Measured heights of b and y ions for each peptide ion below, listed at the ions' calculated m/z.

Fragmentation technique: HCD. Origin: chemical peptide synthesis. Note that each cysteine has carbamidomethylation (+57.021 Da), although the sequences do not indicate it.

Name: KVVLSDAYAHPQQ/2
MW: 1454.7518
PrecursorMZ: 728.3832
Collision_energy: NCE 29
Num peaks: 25
147.076 59 y1
228.171 15 b2
275.135 9 y2
327.239 23 b3
372.188 100 y3
440.323 20 b4
509.247 17 y4
527.355 7 b5
542.793 6 b10^2+
580.284 12 y5
591.319 4 b11^2+
642.382 10 b6
655.349 29 b12^2+
664.336 7 y12^2+
713.419 7 b7
743.347 12 y6
814.384 18 y7
876.483 6 b8
929.411 18 y8
947.520 11 b9
1016.443 58 y9
1084.579 45 b10
1129.527 41 y10
1228.596 48 y11
1327.664 13 y12

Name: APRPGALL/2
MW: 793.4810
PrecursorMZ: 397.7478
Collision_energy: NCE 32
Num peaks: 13
132.102 41 y1
169.097 2 b2
240.140 1 b5^2+
245.186 12 y2
275.658 3 b6^2+
325.198 10 b3
332.200 2 b7^2+
470.297 4 y5
479.272 16 b5
550.310 100 b6
626.398 6 y6
663.394 41 b7
723.451 8 y7

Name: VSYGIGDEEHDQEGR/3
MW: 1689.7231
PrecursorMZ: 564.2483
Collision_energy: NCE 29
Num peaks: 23
175.119 3 y1
187.108 17 b2
232.140 13 y2
361.183 4 y3
371.167 8 y6^2+
407.193 3 b4
435.689 4 y7^2+
489.242 11 y4
500.210 9 y8^2+
557.723 8 y9^2+
586.234 92 y10^2+
604.269 15 y5
642.776 38 y11^2+
671.287 100 y12^2+
741.327 21 y6
752.819 70 y13^2+
796.335 50 y14^2+
870.370 10 y7
999.413 10 y8
1114.440 5 y9
1171.461 27 y10
1284.545 1 y11
1341.567 4 y12

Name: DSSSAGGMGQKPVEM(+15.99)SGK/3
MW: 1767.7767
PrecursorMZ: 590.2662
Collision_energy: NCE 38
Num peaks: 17
147.113 24 y1
203.066 41 b2
204.134 24 y2
291.166 30 y3
382.186 12 y7^2+
438.202 19 y4
538.774 14 y10^2+
567.244 19 y5
604.294 12 y11^2+
632.805 7 y12^2+
661.316 48 y13^2+
666.313 10 y6
696.834 25 y14^2+
740.350 18 y15^2+
763.365 100 y7
891.460 19 y8
1076.541 16 y10

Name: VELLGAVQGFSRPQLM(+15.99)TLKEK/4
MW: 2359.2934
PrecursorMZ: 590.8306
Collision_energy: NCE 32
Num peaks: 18
147.113 16 y1
229.118 82 b2
276.155 8 y2
342.202 27 b3
404.250 8 y3
517.334 4 y4
560.303 8 y14^3+
583.345 20 b6
630.361 5 y10^2+
673.707 7 y18^3+
673.877 16 y11^2+
747.411 10 y12^2+
775.922 100 y13^2+
839.951 55 y14^2+
889.485 23 y15^2+
925.004 5 y16^2+
953.514 35 y17^2+
1010.056 6 y18^2+

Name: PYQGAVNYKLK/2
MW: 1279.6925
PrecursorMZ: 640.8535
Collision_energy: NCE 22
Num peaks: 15
147.113 17 y1
260.197 18 y2
261.123 87 b2
389.182 57 b3
510.795 63 y9^2+
517.241 15 b5
567.801 9 b10^2+
592.327 51 y10^2+
616.309 7 b6
665.398 16 y5
764.466 18 y6
835.504 18 y7
892.525 100 y8
1021.510 21 b9
1134.594 18 b10

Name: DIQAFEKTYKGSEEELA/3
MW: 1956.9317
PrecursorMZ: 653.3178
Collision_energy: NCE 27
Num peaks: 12
203.139 30 y2
229.118 22 b2
357.177 41 b3
428.214 30 b4
575.282 7 b5
704.325 6 b6
749.365 13 b13^2+
813.886 30 b14^2+
865.418 7 y15^2+
878.407 100 b15^2+
934.949 9 b16^2+
1096.531 7 b9

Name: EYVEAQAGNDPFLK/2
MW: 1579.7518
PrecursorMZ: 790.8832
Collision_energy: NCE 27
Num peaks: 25
147.113 15 y1
260.197 10 y2
293.113 76 b2
392.182 27 b3
407.265 4 y3
495.256 3 y9^2+
504.318 83 y4
521.224 17 b4
530.775 6 y10^2+
592.261 14 b5
595.296 1 y11^2+
619.345 10 y5
644.830 10 y12^2+
720.320 9 b6
726.362 2 y13^2+
733.388 10 y6
790.409 90 y7
848.378 2 b8
861.446 100 y8
989.505 46 y9
1060.542 75 y10
1077.448 3 b10
1189.585 71 y11
1288.653 20 y12
1434.654 1 b13

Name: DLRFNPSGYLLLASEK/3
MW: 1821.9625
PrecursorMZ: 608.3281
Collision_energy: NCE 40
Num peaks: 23
147.113 20 y1
229.118 4 b2
276.155 14 y2
323.669 6 b5^2+
363.187 45 y3
372.195 3 b6^2+
385.219 9 b3
434.225 48 y4
444.222 3 b8^2+
525.754 4 b9^2+
532.288 9 b4
547.309 56 y5
646.331 100 b5
660.393 52 y6
773.477 22 y7
830.416 6 b7
887.437 58 b8
936.540 6 y8
993.562 18 y9
1050.500 26 b9
1080.594 4 y10
1163.584 7 b10
1276.668 2 b11

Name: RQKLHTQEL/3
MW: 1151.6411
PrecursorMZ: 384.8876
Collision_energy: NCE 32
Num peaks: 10
132.102 81 y1
285.167 29 b2
332.206 100 b5^2+
382.730 49 b6^2+
413.262 17 b3
446.759 43 b7^2+
511.281 14 b8^2+
526.346 21 b4
663.405 34 b5
764.453 6 b6